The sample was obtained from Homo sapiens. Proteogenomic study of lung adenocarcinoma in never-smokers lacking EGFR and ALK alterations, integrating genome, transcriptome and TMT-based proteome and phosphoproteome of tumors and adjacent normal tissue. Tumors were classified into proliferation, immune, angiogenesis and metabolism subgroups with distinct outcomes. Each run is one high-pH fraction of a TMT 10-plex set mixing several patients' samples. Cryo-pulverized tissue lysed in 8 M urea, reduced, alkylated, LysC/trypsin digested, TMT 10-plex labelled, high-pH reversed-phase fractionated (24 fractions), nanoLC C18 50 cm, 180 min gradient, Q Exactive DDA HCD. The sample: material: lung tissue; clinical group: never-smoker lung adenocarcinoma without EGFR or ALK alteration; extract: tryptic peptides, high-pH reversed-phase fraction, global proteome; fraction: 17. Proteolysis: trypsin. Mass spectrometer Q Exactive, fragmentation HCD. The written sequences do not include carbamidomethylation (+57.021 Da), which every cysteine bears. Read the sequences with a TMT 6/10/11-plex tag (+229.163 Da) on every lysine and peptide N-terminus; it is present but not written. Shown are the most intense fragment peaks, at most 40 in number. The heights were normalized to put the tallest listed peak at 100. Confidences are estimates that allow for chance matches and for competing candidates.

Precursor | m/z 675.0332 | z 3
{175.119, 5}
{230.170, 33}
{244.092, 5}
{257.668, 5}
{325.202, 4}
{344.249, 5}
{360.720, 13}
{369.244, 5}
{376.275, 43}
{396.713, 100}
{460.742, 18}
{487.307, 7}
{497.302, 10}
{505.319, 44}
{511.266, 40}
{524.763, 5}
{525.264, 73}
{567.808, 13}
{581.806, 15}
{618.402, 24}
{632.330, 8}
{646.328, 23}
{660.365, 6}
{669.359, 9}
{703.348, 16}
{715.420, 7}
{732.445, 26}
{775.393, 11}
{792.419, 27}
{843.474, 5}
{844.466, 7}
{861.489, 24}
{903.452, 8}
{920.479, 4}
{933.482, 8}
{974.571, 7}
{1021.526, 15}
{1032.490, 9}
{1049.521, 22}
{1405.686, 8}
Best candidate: RQYDQEIENLEK (confidence 99%)
Chemical formula: C82[13C]8H145N21[15N]2O29 | Precursor mass error: -0.5 ppm | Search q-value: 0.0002 | Taxon: Homo sapiens | Observed mass: 2022.078 Da | Residues the ladder does not order: R1-Q2, Y3-D4
Peak annotations: y1 376.28 | y2 505.32 | y3 618.40 | y4 732.45 | y5 861.49 | y6 974.57 | b2++ 257.67 | b4 792.42 | b4++ 396.71 | b5 920.48 | b5++ 460.74 | b6 1049.52 | b6++ 525.26 | b7++ 581.81 | b8++ 646.33 | b9 1405.69 | b9++ 703.35 | y2-H2O 487.31 | y4-NH3 715.42 | y5-H2O 843.47 | y5-NH3 844.47 | b2-NH3 497.30 | b3-NH3 660.37 | b4-NH3 775.39 | b5-NH3 903.45 | b6-NH3 1032.49 | a6 1021.53 | p-NH3+++ 669.36 | int(DQ) 244.09 | tag ion 230.17